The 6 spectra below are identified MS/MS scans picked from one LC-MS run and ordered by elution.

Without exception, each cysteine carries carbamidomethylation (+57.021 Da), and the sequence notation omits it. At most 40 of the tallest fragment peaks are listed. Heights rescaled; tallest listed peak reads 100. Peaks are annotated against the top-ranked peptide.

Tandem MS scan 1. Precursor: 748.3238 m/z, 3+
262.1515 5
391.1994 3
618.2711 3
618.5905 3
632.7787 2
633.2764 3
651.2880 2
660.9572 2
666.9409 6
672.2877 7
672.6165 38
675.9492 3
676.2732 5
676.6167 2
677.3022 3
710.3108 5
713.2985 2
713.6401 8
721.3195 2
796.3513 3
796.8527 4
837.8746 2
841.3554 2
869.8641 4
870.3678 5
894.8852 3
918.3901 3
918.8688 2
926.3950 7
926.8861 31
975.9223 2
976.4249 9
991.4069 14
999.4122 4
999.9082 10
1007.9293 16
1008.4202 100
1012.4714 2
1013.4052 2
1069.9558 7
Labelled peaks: 262.1515: y2 +SR, 677.3022: y5 +YHN(+0.98), 632.7787: y10^2, 796.3513: y13^2 +NNV, 869.8641: y14^2 +M(+15.99), 926.8861: y15^2 +N, 1008.4202: y16^2 +Y, 672.6165: y16^3, 710.3108: y17^3 +I, 391.1994: b3 +NIY, 991.4069: b16^2, 894.8852: y15-64^2, 918.3901: y15-17^2, 976.4249: y16-64^2, 999.4122: y16-18^2, 999.9082: y16-17^2, 633.2764: y10^2 isotope, 796.8527: y13^2 isotope, 870.3678: y14^2 isotope
Candidate sequences:
1) NIYNM(+15.99)NNVHDTAYYHN(+0.98)SR | probable

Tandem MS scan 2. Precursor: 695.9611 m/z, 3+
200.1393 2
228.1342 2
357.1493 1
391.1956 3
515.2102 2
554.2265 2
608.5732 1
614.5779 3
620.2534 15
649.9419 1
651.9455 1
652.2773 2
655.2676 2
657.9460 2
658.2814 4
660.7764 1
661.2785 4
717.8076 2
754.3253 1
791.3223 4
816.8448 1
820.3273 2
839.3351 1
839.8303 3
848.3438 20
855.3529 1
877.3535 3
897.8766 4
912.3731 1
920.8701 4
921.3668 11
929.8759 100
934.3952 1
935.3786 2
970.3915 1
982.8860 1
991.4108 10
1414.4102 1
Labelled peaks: 357.1493: y3 +HNS, 754.3253: y6 +AYY, 855.3529: y7 +T, 970.3915: y8 +D, 554.2265: y9^2 +H, 660.7764: y11^2 +NV, 717.8076: y12^2 +N, 791.3223: y13^2 +M(+15.99), 848.3438: y14^2 +N, 929.8759: y15^2 +Y, 620.2534: y15^3, 657.9460: y16^3 +I, 228.1342: b2 +NI, 391.1956: b3 +Y, 652.2773: b5 +NM(+15.99), 839.3351: y14-18^2, 839.8303: y14-17^2, 897.8766: y15-64^2, 920.8701: y15-18^2, 921.3668: y15-17^2, 658.2814: b11-17^2, 200.1393: a2
Candidate sequences:
1) NIYNM(+15.99)NNVHDTAYYHNS | confident

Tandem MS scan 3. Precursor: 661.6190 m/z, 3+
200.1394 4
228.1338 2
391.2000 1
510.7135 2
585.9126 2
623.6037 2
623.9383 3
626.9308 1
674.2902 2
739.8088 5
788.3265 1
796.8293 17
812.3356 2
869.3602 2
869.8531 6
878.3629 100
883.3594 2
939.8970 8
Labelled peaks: 883.3594: y7, 510.7135: y8^2 +H, 674.2902: y11^2 +NNV, 739.8088: y12^2 +M, 796.8293: y13^2 +N, 878.3629: y14^2 +Y, 585.9126: y14^3, 623.6037: y15^3 +I, 228.1338: b2 +NI, 391.2000: b3 +Y, 788.3265: y13-17^2, 869.3602: y14-18^2, 869.8531: y14-17^2, 200.1394: a2, 623.9383: y15^3 isotope
Candidate sequences:
1) NIYNMNNVHDTAYYHN | probable

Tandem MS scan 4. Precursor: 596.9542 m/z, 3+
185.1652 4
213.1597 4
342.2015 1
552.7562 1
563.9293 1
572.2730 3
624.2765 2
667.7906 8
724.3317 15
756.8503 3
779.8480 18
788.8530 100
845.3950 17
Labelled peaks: 572.2730: y4, 624.2765: y9^2, 667.7906: y10^2 +S, 724.3317: y11^2 +L, 788.8530: y12^2 +E, 845.3950: y13^2 +L, 563.9293: y13^3, 213.1597: b2 +VL, 342.2015: b3 +E, 552.7562: b9^2, 756.8503: y12-64^2, 779.8480: y12-18^2, 185.1652: a2
Candidate sequences:
1) VLELSHYDM(+15.99)IFYDK | confident

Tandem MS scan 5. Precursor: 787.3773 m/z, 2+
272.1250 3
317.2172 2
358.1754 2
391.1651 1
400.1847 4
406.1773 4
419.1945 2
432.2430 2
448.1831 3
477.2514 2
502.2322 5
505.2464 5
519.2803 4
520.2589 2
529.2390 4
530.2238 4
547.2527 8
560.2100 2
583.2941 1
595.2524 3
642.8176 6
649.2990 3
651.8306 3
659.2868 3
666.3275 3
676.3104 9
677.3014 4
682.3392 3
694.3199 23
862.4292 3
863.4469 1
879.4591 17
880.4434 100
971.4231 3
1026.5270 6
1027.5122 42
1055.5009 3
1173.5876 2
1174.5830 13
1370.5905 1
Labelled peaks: 317.2172: y3 +LGK, 432.2430: y4 +N(+0.98), 519.2803: y5 +S, 682.3392: y6 +Y, 880.4434: y8 +PT, 1027.5122: y9 +F, 1174.5830: y10 +F, 651.8306: y11^2 +Q, 272.1250: b3 +VGD, 400.1847: b4 +Q, 547.2527: b5 +F, 694.3199: b6 +F, 1055.5009: b9 +PTY, 862.4292: y8-18, 505.2464: y9-18^2, 642.8176: y11-18^2, 529.2390: b5-18, 530.2238: b5-17, 676.3104: b6-18, 677.3014: b6-17, 666.3275: a6, 391.1651: internal DQF, 448.1831: internal GDQF, 520.2589: internal QFFP
Candidate sequences:
1) VGDQFFPTYSN(+0.98)LGK | confident

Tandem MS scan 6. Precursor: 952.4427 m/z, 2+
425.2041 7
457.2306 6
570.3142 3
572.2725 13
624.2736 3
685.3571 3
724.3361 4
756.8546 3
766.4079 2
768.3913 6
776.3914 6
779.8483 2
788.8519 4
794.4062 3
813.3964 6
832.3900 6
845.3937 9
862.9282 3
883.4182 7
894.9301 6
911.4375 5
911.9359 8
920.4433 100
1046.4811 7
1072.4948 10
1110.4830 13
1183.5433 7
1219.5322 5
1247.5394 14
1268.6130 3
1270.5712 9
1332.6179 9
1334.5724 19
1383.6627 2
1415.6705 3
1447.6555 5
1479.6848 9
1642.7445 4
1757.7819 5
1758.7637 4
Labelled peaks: 425.2041: y3 +YDK, 572.2725: y4 +F, 685.3571: y5 +I, 832.3900: y6 +M(+15.99), 1110.4830: y8 +YD, 1247.5394: y9 +H, 624.2736: y9^2, 1334.5724: y10 +S, 1447.6555: y11 +L, 724.3361: y11^2, 788.8519: y12^2 +E, 845.3937: y13^2 +L, 894.9301: y14^2 +V, 457.2306: b4, 570.3142: b5 +L, 794.4062: b7 +SH, 1072.4948: b9 +YD, 1219.5322: b10 +M(+15.99), 1332.6179: b11 +I, 1479.6848: b12 +F, 1642.7445: b13 +Y, 1757.7819: b14 +D, 768.3913: y6-64, 883.4182: y7-64, 1046.4811: y8-64, 1183.5433: y9-64, 1270.5712: y10-64, 1383.6627: y11-64, 756.8546: y12-64^2, 779.8483: y12-18^2, 813.3964: y13-64^2, 862.9282: y14-64^2, 776.3914: b7-18, 1268.6130: b11-64, 766.4079: a7, 920.4433: precursor-64^2
Candidate sequences:
1) DVLELSHYDM(+15.99)IFYDK | confident

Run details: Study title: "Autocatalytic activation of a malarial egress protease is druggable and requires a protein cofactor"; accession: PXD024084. Derived from Plasmodium falciparum 3D7. Experimental condition: material: schizonts (in human erythrocytes); extract: anti-HA immunoprecipitate, SDS-PAGE gel band; fraction: gel band J. Peptides were generated by digestion with trypsin. Acquired on Orbitrap Fusion Lumos with CID.